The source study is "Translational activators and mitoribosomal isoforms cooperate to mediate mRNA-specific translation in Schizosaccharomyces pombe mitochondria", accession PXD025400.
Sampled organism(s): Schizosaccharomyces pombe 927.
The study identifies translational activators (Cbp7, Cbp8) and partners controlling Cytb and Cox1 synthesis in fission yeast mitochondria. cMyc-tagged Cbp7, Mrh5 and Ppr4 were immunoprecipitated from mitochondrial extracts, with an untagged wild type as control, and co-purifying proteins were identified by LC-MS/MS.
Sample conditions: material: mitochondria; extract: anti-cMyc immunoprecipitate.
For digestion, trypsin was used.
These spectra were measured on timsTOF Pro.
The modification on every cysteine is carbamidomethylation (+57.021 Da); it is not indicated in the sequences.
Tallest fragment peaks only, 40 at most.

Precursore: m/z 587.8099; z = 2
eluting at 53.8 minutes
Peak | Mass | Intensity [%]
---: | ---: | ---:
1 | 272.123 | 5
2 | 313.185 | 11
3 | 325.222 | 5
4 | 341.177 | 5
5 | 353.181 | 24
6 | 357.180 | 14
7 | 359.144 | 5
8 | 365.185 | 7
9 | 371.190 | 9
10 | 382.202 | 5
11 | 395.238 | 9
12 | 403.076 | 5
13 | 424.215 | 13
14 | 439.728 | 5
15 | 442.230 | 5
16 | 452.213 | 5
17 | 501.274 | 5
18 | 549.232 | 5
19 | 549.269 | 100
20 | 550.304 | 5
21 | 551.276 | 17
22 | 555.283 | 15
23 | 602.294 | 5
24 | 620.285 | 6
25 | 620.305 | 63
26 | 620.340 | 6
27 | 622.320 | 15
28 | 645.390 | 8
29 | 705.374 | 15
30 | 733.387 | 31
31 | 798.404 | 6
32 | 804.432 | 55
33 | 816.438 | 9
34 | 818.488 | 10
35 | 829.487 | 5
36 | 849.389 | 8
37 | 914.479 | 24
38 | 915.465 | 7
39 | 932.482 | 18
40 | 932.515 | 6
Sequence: EIQALAPSSMK [99%]
Elemental formula: C50H87N13O17S
Theoretical neutral mass: 1173.6064 Da
Precursor error: -0.9 ppm
Intensity explained: 67%
From protein: Actin (act1, P10989)
Residues: 316-326
Taxon: Schizosaccharomyces pombe
Precursor neutral mass: 1173.605 Da
Stretches of unproven order: E1-I2, S9-K11
Peak labels: 272.123 -> internal PSS; 313.185 -> internal IQA; 353.181 -> b3-H2O; 365.185 -> y3; 371.190 -> b3; 424.215 -> b4-H2O; 442.230 -> b4; 452.213 -> y4; 549.269 -> y5; 602.294 -> y6-H2O; 620.305 -> y6; 733.387 -> y7; 804.432 -> y8; 914.479 -> y9-H2O; 915.465 -> y9-NH3; 932.482 -> y9